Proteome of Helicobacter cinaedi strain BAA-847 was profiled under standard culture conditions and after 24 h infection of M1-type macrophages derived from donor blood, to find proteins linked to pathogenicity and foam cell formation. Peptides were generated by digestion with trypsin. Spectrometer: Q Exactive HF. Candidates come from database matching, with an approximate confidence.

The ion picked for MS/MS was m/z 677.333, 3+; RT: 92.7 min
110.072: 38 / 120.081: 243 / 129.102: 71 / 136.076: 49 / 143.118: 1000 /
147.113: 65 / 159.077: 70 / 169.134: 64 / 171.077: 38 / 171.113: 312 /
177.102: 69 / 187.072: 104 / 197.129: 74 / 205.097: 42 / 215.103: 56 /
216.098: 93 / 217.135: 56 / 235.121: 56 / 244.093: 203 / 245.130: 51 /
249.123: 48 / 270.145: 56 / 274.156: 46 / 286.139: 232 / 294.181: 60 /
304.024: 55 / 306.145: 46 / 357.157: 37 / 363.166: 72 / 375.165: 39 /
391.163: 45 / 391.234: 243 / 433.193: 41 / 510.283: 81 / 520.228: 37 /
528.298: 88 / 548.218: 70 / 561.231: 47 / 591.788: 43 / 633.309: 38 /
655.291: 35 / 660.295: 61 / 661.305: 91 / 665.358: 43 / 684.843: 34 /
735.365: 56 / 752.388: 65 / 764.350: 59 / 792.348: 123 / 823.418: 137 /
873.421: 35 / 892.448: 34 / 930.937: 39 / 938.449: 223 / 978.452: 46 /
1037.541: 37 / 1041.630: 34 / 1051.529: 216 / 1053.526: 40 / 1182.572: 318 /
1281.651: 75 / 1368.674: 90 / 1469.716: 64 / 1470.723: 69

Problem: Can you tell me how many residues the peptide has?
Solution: It contains 19 residues.

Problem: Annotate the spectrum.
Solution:
mz,ion
147.113,y(1)
294.181,y(2)
391.234,y(3)
528.298,y(4)
665.358,y(5)
752.388,y(6)
823.418,y(7)
938.449,y(8)
1051.529,y(9)
1182.572,y(10)
591.788,y(10)++
1281.651,y(11)
1368.674,y(12)
684.843,y(12)++
1469.716,y(13)
735.365,y(13)++
171.113,b(2)
286.139,b(3)
129.102,y(1)-H2O
510.283,y(4)-H2O
143.118,a(2)
159.077,internal AS
177.102,internal GF-CO
187.072,internal DA
205.097,internal GF
215.103,internal VD
217.135,internal MI-CO
235.121,internal HP
244.093,internal DAG
245.130,internal MI
249.123,internal FT
306.145,internal GFT
391.163,internal DAGF
433.193,internal ASHH
110.072,imm. H
120.081,imm. F
1470.723,y(13) 13C

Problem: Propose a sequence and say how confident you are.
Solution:
1. AVDAGFTSVMIDASHHPFK (99%)

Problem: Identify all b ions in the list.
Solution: b2 and b3.